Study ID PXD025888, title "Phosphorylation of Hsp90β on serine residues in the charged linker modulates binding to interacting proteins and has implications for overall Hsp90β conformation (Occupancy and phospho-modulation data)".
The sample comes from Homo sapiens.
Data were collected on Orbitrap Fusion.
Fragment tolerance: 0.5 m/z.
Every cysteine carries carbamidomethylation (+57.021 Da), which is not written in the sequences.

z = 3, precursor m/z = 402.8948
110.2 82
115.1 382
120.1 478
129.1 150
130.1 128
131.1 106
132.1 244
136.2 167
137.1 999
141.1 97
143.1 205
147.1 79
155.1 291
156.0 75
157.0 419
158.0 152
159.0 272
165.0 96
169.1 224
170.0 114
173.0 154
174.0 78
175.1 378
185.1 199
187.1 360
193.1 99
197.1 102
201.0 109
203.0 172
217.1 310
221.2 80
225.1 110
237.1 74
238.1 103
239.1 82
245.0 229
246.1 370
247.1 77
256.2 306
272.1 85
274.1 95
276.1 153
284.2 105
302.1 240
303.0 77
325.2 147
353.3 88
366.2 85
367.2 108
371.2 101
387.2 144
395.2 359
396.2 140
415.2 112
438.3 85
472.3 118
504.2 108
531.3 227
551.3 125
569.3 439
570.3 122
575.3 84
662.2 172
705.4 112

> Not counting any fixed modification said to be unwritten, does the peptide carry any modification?
Yes; a heavy SILAC label on K6 and a heavy SILAC label on K11.

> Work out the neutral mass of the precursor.
The calculation (m/z − 1.00728) × 3 returns 1205.663 Da.

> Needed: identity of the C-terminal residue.
The residue is lysine (K).

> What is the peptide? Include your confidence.
1) SDEAVK[+8.0142]PFGLK[+8.0142], high, 99%

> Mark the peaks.
137.1 -> y1-H2O, 120.1 -> immonium F, 569.3 -> y5, 175.1 -> a2, 155.1 -> y1, 203.0 -> b2, 325.2 -> y3, 570.3 -> y5+i, 472.3 -> y4, 705.4 -> y6, 353.3 -> y6²⁺, 438.3 -> y8²⁺, 237.1 -> y4²⁺

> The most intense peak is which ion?
You are looking at y1-H2O at m/z 137.1, which corresponds to the last residue (K), charge 1+ after loss of water.

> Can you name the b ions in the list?
b2.

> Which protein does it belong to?
Fatty acid synthase (FASN, P49327), residues 523 to 533.

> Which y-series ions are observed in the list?
y1, y3, y4, y5, y6 and y8.